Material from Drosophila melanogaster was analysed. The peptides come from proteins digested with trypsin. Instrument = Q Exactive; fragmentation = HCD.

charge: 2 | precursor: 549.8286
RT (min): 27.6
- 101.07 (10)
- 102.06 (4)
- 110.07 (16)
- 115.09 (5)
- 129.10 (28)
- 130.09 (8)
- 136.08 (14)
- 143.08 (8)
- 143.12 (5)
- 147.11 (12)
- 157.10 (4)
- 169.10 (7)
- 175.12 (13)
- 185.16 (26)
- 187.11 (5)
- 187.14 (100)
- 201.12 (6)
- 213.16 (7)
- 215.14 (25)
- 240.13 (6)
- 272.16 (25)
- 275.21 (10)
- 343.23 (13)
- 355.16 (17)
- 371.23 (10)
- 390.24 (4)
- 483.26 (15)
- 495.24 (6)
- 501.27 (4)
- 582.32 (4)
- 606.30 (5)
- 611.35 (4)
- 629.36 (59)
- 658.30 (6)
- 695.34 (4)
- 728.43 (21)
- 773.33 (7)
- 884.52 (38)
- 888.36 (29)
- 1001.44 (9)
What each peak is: 187.14 (a2) | 629.36 (y6) | 884.52 (y9) | 129.10 (y1-H2O) | 215.14 (b2) | 272.16 (b3) | 728.43 (y7) | 355.16 (internal PAAD) | 483.26 (internal PAADK) | 343.23 (a4) | 147.11 (y1) | 275.21 (y2) | 371.23 (b4) | 143.08 (internal AA) | 130.09 (y1-NH3) | 169.10 (internal PA) | 240.13 (internal PAA) | 115.09 (internal AA-CO) | 390.24 (y3) | 611.35 (y6-H2O) | 157.10 (internal GV)
Best hit: TLGVVPAADKK
Confidence: 99%
Molecular formula: C49H87N13O15 | Mass error: -1.6 ppm | Share of listed intensity explained: 70% | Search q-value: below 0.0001 | Residues the ladder does not order: T1-L2, P6-A8